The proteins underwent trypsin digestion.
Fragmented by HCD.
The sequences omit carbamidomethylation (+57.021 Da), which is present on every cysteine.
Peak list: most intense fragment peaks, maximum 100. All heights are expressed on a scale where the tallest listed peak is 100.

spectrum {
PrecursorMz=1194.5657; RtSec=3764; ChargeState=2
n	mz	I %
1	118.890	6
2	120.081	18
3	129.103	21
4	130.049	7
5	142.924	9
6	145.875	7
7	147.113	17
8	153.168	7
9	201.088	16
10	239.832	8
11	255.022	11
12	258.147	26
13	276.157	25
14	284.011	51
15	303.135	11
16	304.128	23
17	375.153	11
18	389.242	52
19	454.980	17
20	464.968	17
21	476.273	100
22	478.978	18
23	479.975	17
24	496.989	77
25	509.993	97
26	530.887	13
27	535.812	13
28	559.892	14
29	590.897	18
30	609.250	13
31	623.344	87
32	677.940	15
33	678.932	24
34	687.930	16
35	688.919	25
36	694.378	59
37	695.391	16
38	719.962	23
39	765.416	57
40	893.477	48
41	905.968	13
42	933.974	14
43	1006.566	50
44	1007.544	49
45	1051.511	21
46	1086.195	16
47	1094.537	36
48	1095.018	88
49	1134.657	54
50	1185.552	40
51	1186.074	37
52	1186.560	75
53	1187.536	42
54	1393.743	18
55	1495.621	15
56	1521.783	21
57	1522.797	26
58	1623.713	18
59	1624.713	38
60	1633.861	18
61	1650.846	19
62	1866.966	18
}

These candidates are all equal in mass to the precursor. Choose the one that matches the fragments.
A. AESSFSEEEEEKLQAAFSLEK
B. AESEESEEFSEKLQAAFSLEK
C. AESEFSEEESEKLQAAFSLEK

A, namely AESSFSEEEEEKLQAAFSLEK. Matches (b and y ions) = 17 for A, 14 for B and 14 for C.

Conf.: very high, 99%
Explained peaks: 120.08 [imm(F)], 129.10 [y1-H2O], 147.11 [y1], 201.09 [b2], 258.15 [y2-H2O], 276.16 [y2], 375.15 [b4], 389.24 [y3], 476.27 [y4], 609.25 [b6], 623.34 [y5], 694.38 [y6], 765.42 [y7], 893.48 [y8], 1006.57 [y9], 1094.54 [y19 2+], 1134.66 [y10], 1185.55 [parent-H2O 2+], 1521.78 [y13], 1522.80 [y13 M+1], 1623.71 [b14], 1650.85 [y14]